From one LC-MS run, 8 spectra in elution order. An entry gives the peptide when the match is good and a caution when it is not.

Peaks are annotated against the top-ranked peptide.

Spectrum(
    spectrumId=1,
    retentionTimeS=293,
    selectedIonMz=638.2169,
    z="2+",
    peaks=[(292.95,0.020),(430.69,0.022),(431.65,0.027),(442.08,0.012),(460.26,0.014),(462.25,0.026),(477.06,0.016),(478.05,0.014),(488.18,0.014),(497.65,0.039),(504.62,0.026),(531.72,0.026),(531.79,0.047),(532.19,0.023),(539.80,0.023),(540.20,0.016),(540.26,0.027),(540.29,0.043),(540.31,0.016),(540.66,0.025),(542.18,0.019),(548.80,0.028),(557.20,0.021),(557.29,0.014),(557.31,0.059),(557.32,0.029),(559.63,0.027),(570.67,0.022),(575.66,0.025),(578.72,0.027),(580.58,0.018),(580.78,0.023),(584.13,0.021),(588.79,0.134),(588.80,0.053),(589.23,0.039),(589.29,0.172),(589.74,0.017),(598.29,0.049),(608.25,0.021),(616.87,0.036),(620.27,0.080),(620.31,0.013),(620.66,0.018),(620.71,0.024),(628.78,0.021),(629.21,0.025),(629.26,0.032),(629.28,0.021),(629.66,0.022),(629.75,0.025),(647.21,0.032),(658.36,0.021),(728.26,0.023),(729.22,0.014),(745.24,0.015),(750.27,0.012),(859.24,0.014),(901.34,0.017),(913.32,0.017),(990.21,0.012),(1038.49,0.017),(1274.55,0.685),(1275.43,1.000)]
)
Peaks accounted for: nothing assigned
Putative peptide: not identified
Observed mass: 1274.419 Da

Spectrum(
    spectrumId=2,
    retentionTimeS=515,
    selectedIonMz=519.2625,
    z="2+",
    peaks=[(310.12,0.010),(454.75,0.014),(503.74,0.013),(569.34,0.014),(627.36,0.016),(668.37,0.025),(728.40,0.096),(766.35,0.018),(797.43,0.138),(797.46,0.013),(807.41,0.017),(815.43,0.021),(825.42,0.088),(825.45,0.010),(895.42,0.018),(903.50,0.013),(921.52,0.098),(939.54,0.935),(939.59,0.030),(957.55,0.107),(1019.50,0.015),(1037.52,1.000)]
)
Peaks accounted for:
b7	766.35
b7-H3PO4	668.37
p	1037.52
Putative peptide: NIS(ph)AKTAPR
Estimated confidence: very low, 25%
Also possible: NISAKT(ph)APR (very low, 10%)
Observed mass: 1036.510 Da

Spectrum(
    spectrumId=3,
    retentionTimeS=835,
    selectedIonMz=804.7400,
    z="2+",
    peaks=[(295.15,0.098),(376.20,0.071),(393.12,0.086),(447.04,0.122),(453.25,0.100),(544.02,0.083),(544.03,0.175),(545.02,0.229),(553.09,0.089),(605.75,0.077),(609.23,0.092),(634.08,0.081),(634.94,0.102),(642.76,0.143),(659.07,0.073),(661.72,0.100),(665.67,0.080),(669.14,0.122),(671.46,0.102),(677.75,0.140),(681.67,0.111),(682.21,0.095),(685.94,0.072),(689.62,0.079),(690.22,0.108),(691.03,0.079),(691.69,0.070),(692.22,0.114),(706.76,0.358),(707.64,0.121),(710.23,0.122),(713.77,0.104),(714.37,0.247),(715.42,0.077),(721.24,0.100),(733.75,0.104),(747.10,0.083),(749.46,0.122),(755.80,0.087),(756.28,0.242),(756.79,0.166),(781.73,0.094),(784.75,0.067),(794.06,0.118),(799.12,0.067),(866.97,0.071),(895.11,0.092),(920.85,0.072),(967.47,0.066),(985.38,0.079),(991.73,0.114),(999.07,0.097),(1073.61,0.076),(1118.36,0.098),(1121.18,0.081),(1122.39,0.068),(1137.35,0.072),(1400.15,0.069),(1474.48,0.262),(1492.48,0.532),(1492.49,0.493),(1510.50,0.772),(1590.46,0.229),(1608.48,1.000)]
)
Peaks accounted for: nothing assigned
Putative peptide: none found
Observed mass: 1607.465 Da

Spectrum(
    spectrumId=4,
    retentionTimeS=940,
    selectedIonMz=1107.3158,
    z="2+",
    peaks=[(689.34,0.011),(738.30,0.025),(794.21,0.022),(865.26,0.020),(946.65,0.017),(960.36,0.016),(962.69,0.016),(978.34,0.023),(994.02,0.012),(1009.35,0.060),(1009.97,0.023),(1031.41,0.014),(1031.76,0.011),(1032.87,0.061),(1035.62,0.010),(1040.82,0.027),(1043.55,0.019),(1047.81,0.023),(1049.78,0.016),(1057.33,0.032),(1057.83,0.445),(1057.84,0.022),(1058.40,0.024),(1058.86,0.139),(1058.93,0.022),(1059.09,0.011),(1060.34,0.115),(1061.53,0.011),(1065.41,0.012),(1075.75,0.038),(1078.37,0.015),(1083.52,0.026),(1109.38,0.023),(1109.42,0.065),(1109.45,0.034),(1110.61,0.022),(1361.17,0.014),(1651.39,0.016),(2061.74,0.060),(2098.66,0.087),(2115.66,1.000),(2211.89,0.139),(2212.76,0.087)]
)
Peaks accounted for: nothing assigned
Putative peptide: no confident match
Observed mass: 2212.617 Da

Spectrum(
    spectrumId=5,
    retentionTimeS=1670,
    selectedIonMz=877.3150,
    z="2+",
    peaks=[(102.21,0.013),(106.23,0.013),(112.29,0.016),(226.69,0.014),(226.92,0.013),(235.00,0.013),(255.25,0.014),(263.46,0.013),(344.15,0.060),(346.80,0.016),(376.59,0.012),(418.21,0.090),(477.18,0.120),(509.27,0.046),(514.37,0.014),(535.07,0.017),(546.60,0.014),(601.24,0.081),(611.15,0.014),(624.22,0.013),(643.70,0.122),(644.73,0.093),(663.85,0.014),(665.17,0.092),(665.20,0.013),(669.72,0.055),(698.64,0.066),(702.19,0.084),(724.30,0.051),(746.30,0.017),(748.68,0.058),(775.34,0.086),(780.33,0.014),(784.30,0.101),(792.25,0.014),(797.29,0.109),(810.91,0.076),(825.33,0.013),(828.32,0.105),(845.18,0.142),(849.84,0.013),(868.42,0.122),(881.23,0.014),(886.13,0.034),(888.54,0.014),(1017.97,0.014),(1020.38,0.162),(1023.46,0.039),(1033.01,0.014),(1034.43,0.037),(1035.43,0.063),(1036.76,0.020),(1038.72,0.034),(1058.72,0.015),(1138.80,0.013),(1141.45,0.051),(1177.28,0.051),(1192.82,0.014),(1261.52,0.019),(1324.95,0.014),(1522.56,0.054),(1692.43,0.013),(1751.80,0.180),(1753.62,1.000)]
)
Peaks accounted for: nothing assigned
Putative peptide: no peptide assigned
Observed mass: 1752.615 Da

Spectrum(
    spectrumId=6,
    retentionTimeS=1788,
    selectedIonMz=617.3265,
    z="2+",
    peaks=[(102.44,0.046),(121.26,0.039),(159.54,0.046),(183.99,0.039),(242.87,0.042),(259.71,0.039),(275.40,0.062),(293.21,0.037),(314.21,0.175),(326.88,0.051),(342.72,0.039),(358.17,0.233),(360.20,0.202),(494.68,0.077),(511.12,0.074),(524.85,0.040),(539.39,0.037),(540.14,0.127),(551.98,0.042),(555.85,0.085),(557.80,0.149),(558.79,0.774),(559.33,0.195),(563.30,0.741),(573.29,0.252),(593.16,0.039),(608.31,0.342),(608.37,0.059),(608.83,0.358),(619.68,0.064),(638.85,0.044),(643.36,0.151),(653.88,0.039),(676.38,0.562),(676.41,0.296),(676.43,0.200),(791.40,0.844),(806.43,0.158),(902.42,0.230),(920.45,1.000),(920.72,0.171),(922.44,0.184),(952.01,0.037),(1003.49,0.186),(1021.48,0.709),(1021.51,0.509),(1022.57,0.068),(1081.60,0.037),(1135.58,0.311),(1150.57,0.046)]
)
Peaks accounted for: nothing assigned
Putative peptide: unidentified
Observed mass: 1232.638 Da

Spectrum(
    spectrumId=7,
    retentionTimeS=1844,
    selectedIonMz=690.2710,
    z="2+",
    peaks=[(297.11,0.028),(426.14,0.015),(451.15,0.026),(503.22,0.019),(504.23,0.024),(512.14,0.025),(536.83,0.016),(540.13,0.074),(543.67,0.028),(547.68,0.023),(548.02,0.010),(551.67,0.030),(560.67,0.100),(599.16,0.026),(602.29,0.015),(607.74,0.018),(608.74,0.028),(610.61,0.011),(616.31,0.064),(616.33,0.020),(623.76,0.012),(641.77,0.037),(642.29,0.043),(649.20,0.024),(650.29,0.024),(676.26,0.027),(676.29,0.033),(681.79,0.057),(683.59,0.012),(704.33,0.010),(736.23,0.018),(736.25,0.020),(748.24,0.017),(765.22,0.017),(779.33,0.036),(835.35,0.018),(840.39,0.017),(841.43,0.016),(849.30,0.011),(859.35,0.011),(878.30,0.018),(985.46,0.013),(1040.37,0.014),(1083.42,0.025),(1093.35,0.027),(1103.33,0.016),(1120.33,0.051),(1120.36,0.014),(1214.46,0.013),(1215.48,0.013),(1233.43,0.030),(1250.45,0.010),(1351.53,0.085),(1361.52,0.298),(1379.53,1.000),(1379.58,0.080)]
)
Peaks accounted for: nothing assigned
Putative peptide: not identified
Observed mass: 1378.527 Da

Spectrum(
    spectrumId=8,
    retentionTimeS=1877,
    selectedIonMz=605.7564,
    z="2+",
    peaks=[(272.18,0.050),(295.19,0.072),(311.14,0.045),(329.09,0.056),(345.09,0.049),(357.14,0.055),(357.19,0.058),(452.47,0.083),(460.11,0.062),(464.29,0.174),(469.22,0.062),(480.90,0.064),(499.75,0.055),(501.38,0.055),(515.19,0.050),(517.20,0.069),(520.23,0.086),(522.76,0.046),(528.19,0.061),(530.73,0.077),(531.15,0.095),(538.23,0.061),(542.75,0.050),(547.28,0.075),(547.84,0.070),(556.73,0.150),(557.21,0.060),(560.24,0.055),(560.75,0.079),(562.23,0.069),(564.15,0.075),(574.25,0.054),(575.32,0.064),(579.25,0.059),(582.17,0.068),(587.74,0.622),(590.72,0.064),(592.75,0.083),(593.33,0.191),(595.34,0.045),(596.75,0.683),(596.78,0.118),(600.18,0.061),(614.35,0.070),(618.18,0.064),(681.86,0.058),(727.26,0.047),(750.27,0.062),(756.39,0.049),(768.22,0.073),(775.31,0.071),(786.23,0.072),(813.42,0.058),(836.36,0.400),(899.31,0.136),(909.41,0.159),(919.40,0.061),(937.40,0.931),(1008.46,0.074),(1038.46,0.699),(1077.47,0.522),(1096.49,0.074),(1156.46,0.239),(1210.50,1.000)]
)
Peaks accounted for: nothing assigned
Putative peptide: unidentified
Observed mass: 1209.498 Da

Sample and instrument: Organism of origin: Homo sapiens. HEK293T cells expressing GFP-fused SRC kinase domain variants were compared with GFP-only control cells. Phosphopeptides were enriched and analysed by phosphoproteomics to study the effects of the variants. Conditions of this sample: strain: HEK293T; material: cell lysate; extract: TiO2 phosphopeptide enrichment. Cleavage enzyme: trypsin.